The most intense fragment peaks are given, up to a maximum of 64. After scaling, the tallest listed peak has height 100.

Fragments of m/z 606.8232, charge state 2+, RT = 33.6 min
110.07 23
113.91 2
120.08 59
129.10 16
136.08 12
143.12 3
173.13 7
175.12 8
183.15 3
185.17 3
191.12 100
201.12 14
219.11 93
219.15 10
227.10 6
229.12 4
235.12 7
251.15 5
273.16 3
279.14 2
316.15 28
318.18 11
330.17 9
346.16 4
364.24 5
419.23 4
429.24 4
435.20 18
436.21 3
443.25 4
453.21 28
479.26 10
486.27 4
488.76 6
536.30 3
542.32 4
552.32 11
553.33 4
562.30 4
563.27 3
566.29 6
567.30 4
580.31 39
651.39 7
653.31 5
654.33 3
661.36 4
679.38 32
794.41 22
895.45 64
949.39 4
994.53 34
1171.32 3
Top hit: AFVTDLIHPEA - 90%
Modified residues: none
Chemical formula: C56H85N13O17
Mass error: +10.9 ppm
Bond coverage: 8 of 10
From protein: Thiosulfate reductase / polysulfide reductase chain A (SAMN02745219_00144, A0A1M6AHT1)
Location: 632-642
Peptide ends: one end was not made by the enzyme
Stretches of unproven order: A1-F2, P9-E10
What each peak is:
ion	m/z
a2	191.12
b2	219.11
y8	895.45
Imm-F	120.08
y6	679.38
y4	453.21
y3	316.15
Imm-H	110.07
y7	794.41
y4-H2O	435.20
VT internal	201.12
b3	318.18
DLIH internal	479.26
TDL internal	330.17
VT-CO internal	173.13
HP internal	235.12
y5	566.29
PE internal	227.10
b9-H2O++	488.76
IH internal	251.15
LIH internal	364.24
b10++	562.30
DL internal	229.12
b4	419.23
TDLI internal	443.25
y6-H2O	661.36
VTDL internal	429.24

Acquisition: The analysed material came from Desulfofundulus sp. TPOSR. Digestion: trypsin. The peptide ions were fragmented by HCD; the mass spectrometer was Orbitrap Exploris 480.